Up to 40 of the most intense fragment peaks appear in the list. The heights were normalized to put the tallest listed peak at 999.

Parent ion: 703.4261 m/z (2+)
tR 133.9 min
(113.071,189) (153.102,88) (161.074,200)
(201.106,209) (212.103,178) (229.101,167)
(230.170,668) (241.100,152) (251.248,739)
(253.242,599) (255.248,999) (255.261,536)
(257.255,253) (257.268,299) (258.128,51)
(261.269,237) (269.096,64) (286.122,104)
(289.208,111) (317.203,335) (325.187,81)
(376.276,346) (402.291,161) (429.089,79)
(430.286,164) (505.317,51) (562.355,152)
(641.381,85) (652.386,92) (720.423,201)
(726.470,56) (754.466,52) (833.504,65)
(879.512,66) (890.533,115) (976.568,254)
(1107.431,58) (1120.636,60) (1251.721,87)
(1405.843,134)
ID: [+229.1629]-SLPNLFEK[+229.1629] [near certain, 99%]
Chemical formula: C60[13C]8H110N12[15N]2O17 | Calculated mass: 1404.8382 Da | Precursor error: -0.4 ppm | Bonds covered: 7 of 7 | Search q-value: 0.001
Annotation: 230.170 -> cleaved tag; 289.208 -> a1; 317.203 -> b1; 325.187 -> internal LPN; 376.276 -> y1; 402.291 -> a2; 430.286 -> b2; 505.317 -> y2; 641.381 -> b4; 652.386 -> y3; 726.470 -> a5; 754.466 -> b5; 879.512 -> y5; 976.568 -> y6; 1405.843 -> precursor

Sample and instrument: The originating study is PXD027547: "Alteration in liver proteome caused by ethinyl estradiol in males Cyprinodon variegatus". The sample analysed here came from Cyprinodon variegatus. Sample conditions: run type: fraction series; material: liver; sex: male; TMT mix: 5 ethinyl estradiol 100 ng/L pools and 5 solvent control (DMSO) pools; time: 7 days exposure. For digestion, trypsin was used. Mass spectrometer used: LTQ Orbitrap Elite.